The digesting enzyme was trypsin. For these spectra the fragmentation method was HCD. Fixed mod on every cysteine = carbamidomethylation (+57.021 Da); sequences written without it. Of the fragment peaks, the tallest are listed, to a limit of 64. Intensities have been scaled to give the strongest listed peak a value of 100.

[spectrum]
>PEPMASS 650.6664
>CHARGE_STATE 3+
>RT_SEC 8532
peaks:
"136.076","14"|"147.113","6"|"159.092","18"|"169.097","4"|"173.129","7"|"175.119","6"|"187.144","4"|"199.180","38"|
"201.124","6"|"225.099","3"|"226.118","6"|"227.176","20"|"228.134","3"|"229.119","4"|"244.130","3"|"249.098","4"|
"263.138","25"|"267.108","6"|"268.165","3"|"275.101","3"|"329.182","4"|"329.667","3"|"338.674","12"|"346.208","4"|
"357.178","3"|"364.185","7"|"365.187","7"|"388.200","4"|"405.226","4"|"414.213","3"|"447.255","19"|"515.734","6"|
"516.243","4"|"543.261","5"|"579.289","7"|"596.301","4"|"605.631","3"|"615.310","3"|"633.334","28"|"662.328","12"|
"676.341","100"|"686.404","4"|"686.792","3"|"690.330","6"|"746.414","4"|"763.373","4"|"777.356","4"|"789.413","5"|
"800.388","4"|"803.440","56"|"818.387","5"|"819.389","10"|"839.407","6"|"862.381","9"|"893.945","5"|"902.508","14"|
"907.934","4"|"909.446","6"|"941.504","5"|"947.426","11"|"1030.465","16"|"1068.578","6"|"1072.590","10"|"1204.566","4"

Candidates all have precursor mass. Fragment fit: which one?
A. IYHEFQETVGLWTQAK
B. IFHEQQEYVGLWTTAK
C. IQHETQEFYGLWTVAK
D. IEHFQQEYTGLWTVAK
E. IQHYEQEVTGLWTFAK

Answer: A

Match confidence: confident
Fragment matches:
* 136.076 = imm. Y
* 147.113 = y1
* 159.092 = imm. W
* 201.124 = y2-NH3
* 329.182 = y3-NH3
* 346.208 = y3
* 414.213 = b3
* 447.255 = y4
* 515.734 = b8-H2O++
* 543.261 = b4
* 633.334 = y5
* 662.328 = a5
* 690.330 = b5
* 746.414 = y6
* 803.440 = y7
* 818.387 = b6
* 902.508 = y8
* 947.426 = b7
* 1030.465 = b8-H2O
* 1204.566 = b10